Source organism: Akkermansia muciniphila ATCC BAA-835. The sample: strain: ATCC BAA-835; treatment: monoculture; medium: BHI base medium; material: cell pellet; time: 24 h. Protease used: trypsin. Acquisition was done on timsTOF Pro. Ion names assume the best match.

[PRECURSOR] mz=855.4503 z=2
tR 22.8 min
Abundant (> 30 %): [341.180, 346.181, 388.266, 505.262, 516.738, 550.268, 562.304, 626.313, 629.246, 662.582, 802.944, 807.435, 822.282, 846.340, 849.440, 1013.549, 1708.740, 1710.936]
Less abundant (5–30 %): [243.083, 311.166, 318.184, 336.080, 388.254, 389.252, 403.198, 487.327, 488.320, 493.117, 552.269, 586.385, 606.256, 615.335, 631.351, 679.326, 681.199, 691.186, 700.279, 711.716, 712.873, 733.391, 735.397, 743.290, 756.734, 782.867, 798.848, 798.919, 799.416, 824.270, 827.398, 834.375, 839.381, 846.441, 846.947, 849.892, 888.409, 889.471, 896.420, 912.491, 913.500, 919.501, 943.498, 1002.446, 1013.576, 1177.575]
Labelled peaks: 318.184 -> a3, 346.181 -> b3, 388.254 -> y3, 403.198 -> b4, 487.327 -> y4, 550.268 -> b5, 586.385 -> y5, 679.326 -> b6-H2O, 733.391 -> y14²⁺, 798.919 -> y15²⁺, 799.416 -> y15²⁺ iso1, 846.441 -> precursor-H2O²⁺, 846.947 -> precursor-NH3²⁺, 1013.576 -> y10
Possible sequences:
- LMTGFFTGN(+0.98)GPVVQIK - good
PTMs: deamidation on N9
Chemical formula: C79H124N18O22S
Monoisotopic mass: 1708.8858 Da
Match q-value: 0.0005
Protein's organism: Akkermansia muciniphila
Observed mass: 1708.886 Da
Order taken from the database: T7-P11, Q14-K16